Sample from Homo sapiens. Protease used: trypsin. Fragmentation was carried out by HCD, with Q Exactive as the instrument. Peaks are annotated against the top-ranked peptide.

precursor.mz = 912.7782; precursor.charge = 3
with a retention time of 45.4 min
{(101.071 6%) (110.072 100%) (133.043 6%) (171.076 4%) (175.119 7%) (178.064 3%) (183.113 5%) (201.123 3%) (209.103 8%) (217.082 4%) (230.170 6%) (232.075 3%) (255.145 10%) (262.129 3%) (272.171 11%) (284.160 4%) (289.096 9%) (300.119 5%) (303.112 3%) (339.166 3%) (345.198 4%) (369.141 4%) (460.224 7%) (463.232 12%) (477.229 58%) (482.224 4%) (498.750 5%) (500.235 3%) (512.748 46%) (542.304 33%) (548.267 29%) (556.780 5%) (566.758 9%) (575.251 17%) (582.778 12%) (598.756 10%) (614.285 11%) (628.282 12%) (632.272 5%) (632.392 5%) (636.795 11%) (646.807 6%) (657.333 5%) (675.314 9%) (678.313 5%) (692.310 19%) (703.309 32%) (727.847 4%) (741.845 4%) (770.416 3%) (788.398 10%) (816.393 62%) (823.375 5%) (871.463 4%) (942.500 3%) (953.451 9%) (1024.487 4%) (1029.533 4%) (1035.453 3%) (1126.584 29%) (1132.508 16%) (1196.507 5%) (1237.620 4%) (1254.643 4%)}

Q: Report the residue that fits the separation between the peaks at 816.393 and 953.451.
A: A gap of 137.058 fits histidine (H), residue mass 137.059.

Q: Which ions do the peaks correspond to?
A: 175.119 y(1); 272.171 y(2); 542.304 y(5); 657.333 y(6); 770.416 y(7); 871.463 y(8); 942.500 y(9); 1029.533 y(10); 1126.584 y(11); 1254.643 y(12); 345.198 b(1); 460.224 b(2); 575.251 b(3); 632.272 b(4); 703.309 b(5); 816.393 b(6); 953.451 b(7); 477.229 b(7)²⁺; 1024.487 b(8); 512.748 b(8)²⁺; 548.267 b(9)²⁺; 628.282 b(10)²⁺; 692.310 b(11)²⁺; 741.845 b(12)²⁺; 255.145 y(2)-NH3; 1237.620 y(12)-NH3; 675.314 a(5); 788.398 a(6); 209.103 int(HA); 232.075 int(AC(+57.02)); 289.096 int(C(+57.02)Q); 303.112 int(AAC(+57.02)); 101.071 Q immonium; 110.072 H immonium; 133.043 C(cam) immonium; 230.170 intact tag

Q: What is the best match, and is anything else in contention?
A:
1) (+229.16)-DDDGALHAAC(+57.02)QVQPSATLDAAQPR (prob. 99%)

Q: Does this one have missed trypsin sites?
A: The peptide contains none.